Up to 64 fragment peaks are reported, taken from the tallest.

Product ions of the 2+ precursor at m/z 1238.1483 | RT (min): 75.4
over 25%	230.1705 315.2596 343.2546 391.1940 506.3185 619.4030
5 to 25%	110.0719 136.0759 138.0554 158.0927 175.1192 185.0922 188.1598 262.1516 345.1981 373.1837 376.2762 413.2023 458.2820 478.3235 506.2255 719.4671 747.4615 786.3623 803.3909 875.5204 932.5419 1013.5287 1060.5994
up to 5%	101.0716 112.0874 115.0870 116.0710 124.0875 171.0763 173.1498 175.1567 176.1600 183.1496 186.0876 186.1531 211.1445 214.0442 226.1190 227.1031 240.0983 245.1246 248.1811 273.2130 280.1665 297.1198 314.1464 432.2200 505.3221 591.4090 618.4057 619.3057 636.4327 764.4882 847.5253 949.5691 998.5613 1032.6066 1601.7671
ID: [TMT6plex]-LYLQQGQLC[Carbamidomethyl]EPLPSLDESR
Assignment confidence: 99%
Intensity explained: 78%; Backbone bonds with an ion: 14 of 18; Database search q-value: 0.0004; Protein: Nicotinate phosphoribosyltransferase (Naprt, Q8CC86); Residues: 476-494; Organism: Mus musculus; Neutral mass: 2474.282 Da; Order not shown by the fragments: L8-E10, P11-L12, P13-S14
Fragment ions: [(101.0716, "immonium Q"), (112.0874, "immonium R-NH3"), (136.0759, "immonium Y"), (158.0927, "y1-NH3"), (175.1192, "y1"), (183.1496, "int PL-CO"), (185.0922, "int PS"), (186.0876, "int QG"), (211.1445, "int PL"), (227.1031, "int EP"), (230.1705, "cleaved tag"), (245.1246, "y2-NH3"), (262.1516, "y2"), (314.1464, "int QQG"), (315.2596, "a1"), (343.2546, "b1"), (373.1837, "y3-H2O"), (391.1940, "y3"), (413.2023, "int PSLD"), (478.3235, "a2"), (506.2255, "y4"), (506.3185, "b2"), (591.4090, "a3"), (619.3057, "y5"), (619.4030, "b3"), (719.4671, "a4"), (747.4615, "b4"), (786.3623, "y7-NH3"), (803.3909, "y7"), (847.5253, "a5"), (875.5204, "b5"), (932.5419, "b6"), (1013.5287, "y9"), (1032.6066, "a7"), (1060.5994, "b7")]

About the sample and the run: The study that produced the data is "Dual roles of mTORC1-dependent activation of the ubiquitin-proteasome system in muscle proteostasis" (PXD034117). Derived from Mus musculus. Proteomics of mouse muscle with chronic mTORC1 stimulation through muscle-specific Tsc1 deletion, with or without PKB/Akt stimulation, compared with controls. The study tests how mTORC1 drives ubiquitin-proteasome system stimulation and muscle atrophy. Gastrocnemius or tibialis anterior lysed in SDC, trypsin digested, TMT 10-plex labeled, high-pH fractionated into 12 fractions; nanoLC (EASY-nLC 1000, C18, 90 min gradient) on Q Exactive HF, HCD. Experimental condition: material: skeletal muscle. Proteins were proteolysed with trypsin. Measured on Q Exactive HF.